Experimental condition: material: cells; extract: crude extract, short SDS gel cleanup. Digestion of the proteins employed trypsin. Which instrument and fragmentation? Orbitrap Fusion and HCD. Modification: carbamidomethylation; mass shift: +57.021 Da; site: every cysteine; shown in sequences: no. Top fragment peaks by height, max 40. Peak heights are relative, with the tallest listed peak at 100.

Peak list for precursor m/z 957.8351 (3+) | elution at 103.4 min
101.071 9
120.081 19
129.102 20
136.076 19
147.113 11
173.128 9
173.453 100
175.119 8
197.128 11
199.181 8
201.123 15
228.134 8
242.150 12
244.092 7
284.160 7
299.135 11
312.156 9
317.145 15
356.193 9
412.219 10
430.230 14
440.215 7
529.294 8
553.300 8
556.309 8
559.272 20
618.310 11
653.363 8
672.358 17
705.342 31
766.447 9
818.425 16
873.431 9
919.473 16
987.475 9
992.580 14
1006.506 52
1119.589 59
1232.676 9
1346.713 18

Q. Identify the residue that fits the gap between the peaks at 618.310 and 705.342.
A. That is a gap of 87.032, so it matches serine (S) (residue mass 87.032).

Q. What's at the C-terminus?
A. Lysine (K).

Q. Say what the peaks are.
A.
147.113	y1+
618.310	y5+
705.342	y6+
818.425	y7+
919.473	y8+
1006.506	y9+
1119.589	y10+
1232.676	y11+
1346.713	y12+
317.145	b3+
430.230	b4+
559.272	b5+
672.358	b6+
873.431	b8+
987.475	b9+
129.102	y1-H2O+
299.135	b3-H2O+
412.219	b4-H2O+
173.128	internal LS-CO
201.123	internal LS
228.134	internal IN
242.150	internal QL
356.193	internal IQN
653.363	internal PLSIQN
101.071	imm. Q

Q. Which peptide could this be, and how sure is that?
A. STQLEINSNPLSIQNIISTLSEDLNK (0.99)

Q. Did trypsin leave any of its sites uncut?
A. It has none.